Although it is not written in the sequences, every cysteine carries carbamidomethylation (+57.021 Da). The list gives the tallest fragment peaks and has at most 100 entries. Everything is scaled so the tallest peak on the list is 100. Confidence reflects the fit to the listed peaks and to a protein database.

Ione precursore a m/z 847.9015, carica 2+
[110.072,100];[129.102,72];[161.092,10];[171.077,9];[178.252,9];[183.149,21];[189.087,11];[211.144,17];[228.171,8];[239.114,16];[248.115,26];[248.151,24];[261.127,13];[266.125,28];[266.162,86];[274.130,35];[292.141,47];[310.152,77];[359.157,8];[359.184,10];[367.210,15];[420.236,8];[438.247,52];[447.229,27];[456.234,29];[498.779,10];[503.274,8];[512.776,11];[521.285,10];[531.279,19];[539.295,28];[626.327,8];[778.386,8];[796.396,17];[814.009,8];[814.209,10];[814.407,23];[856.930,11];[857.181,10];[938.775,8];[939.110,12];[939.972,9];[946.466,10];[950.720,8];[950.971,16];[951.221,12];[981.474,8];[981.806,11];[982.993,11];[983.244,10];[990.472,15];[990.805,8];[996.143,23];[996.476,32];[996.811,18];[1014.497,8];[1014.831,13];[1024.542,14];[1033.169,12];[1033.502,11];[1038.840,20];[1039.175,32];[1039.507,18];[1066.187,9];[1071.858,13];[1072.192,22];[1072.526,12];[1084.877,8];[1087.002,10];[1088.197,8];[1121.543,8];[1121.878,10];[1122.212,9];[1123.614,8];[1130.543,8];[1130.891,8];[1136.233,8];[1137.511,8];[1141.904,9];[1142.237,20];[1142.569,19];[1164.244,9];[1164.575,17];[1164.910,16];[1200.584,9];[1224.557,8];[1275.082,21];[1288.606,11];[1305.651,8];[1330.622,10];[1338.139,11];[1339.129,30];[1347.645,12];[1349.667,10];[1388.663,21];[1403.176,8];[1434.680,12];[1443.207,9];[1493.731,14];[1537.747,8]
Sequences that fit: {"IM[Oxidation]SPLYQDEAPKGTE": "90%"}
PTMs: oxidation on M2
Formula: C73H115N17O27S
Calculated mass: 1693.7869 Da
Precursor error: +0.9 ppm
Intensity explained: 4%
Backbone bonds with an ion: 4 of 14
Measured neutral mass: 1693.788 Da
Peak labels: y5 at 531.279, b2 at 261.127, y12 at 1347.645, y13 at 1434.680, y12-NH3 at 1330.622, y10 at 1137.511

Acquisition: Biological source: Homo sapiens. Experimental condition: material: cell lysate affinity pull-down; extract: anti-HA pull-down. The digestion used Glu-C. Mass spectrometer Orbitrap Fusion Lumos, fragmentation HCD.